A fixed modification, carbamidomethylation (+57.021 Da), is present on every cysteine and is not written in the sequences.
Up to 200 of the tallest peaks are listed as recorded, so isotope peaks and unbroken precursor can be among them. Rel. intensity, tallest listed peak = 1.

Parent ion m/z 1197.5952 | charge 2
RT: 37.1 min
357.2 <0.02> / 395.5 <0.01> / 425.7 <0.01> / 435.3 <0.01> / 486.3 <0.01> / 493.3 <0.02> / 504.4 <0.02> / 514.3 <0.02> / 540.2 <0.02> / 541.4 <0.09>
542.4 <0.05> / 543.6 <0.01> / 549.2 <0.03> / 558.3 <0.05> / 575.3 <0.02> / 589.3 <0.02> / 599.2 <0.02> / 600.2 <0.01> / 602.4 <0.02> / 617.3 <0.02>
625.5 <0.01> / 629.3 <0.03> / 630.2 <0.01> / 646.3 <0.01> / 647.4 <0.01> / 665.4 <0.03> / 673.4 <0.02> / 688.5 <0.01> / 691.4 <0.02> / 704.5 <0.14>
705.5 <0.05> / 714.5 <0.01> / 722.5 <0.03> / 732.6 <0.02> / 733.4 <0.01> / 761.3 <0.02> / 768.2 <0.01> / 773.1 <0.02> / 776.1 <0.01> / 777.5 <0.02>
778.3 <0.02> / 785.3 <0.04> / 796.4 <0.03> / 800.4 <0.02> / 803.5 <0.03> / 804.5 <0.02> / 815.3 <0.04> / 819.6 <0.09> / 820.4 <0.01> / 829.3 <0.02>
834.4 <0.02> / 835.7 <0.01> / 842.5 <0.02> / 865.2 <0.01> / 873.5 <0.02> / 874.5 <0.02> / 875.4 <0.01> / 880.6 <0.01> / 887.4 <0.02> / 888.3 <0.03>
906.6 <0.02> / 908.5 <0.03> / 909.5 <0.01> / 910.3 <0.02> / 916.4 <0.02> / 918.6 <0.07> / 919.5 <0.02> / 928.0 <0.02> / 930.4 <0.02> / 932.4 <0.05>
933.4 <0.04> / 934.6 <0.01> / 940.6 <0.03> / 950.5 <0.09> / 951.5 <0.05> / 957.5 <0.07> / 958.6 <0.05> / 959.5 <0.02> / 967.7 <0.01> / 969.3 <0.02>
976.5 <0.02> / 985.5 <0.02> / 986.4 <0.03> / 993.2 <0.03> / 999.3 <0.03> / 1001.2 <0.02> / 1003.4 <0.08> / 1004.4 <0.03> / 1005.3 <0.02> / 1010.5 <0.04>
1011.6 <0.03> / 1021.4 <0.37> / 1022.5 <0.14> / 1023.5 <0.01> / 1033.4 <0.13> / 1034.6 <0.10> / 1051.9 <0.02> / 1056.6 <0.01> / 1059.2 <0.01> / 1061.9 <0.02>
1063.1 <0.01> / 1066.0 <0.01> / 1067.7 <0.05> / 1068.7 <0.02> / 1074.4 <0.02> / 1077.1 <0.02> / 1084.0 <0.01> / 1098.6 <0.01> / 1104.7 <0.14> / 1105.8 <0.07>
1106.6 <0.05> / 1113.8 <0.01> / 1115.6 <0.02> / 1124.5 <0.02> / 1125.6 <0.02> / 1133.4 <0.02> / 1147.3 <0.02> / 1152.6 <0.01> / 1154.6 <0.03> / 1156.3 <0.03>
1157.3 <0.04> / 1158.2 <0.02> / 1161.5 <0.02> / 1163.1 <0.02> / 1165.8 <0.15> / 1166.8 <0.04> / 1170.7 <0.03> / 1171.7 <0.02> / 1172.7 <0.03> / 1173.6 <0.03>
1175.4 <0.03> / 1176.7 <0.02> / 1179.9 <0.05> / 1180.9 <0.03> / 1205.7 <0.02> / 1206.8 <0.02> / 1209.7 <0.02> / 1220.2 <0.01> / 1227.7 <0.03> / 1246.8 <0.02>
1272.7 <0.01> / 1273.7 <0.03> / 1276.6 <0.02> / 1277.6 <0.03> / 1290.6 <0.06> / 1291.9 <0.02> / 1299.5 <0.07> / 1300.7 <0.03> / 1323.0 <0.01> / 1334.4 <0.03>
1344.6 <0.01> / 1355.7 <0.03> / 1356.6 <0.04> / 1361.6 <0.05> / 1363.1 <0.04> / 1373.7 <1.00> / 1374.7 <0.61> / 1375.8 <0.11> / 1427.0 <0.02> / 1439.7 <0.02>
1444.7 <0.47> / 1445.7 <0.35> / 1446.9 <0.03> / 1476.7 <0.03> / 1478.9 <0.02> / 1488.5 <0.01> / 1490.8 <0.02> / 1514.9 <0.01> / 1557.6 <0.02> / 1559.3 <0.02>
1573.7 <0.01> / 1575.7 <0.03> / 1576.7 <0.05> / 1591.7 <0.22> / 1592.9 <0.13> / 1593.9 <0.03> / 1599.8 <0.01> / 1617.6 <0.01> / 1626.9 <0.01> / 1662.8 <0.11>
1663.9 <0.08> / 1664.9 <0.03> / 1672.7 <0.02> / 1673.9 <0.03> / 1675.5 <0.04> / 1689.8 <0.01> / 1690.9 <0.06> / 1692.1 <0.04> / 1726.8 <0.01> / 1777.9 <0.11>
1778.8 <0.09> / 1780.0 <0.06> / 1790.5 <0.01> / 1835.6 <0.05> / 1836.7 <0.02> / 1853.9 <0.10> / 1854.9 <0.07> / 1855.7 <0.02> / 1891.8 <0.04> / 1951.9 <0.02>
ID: FLDQLDAM[+15.9949]APATADVDYPLLAK
Estimated confidence: 0.99
Modifications: oxidation on M8 | Theoretical neutral mass: 2393.1825 Da | Precursor error: -2.8 ppm | Intensity explained: 58% | Cleavages seen: 11 of 21 | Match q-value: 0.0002 | Protein's organism: Mycobacterium tuberculosis | Measured neutral mass: 2393.176 Da | Residues the ladder does not order: F1-L5, P10-T12, P18-K22
Fragment assignments: 1373.7 (y13), 1374.7 (y13 13C), 1444.7 (y14), 1021.4 (b9), 1445.7 (y14 13C), 1591.7 (y15), 704.5 (y6), 1022.5 (b9 13C), 1104.7 (y10), 1033.4 (y9), 1592.9 (y15 13C), 1662.8 (y16), 1777.9 (y17), 1853.9 (b17), 1034.6 (y9 13C), 541.4 (y5), 1778.8 (y17 13C), 819.6 (y7), 950.5 (b8), 1663.9 (y16 13C), 1003.4 (b9-H2O), 918.6 (y8), 1105.8 (y10 13C), 1854.9 (b17 13C), 1290.6 (b12), 1690.9 (b16), 1361.6 (b13), 932.4 (b8-H2O), 951.5 (b8 13C), 705.5 (y6 13C), 785.3 (b7-H2O), 1476.7 (b14), 1273.7 (b12-NH3), 1575.7 (b15), 803.5 (b7), 1355.7 (y13-H2O), 617.3 (b5), 919.5 (y8 13C), 820.4 (y7 13C)

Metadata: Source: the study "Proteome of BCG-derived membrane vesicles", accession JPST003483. The sample is from Mycobacterium tuberculosis variant bovis BCG. Vesicle proteins (10 µg) separated by 12% SDS-PAGE, Coomassie stained, 4 gel pieces per lane excised, reduced, alkylated, trypsin in-gel digested; nanoLC-MS/MS on Orbitrap Velos Pro with Advance UHPLC. The peptides result from digestion with trypsin. The measurements were made on LTQ Orbitrap Velos Pro. Expect fragment mass errors of up to 0.5 m/z.